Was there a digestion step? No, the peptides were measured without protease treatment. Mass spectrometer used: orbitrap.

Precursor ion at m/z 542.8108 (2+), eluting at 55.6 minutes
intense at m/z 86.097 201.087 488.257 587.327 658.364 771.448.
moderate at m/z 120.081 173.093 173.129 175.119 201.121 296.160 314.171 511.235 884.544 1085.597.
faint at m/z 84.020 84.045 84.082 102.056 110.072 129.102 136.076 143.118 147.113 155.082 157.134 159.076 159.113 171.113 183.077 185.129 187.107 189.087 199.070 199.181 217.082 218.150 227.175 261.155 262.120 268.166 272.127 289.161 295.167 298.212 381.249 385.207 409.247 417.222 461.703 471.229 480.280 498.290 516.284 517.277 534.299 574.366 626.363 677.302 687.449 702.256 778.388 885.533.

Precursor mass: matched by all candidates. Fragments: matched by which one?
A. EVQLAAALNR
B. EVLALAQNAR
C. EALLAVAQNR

Candidate C. Matches (b and y ions) = 2 for A, 2 for B and 10 for C.

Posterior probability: 0.99
Peak assignments:
175.12	y1
289.16	y2
417.22	y3
488.26	y4
587.33	y5
658.36	y6
771.45	y7
201.09	b2
314.17	b3
498.29	b5
471.23	y4-NH3
183.08	b2-H2O
296.16	b3-H2O
409.25	b4-H2O
480.28	b5-H2O
102.06	a1
173.09	a2
534.30	precursor-NH3++
143.12	int. AV-CO
157.13	int. AL-CO
171.11	int. AV
185.13	int. AL
199.18	int. LL-CO
227.18	int. LL
298.21	int. ALL
84.05	imm E-H2O
86.10	imm L/I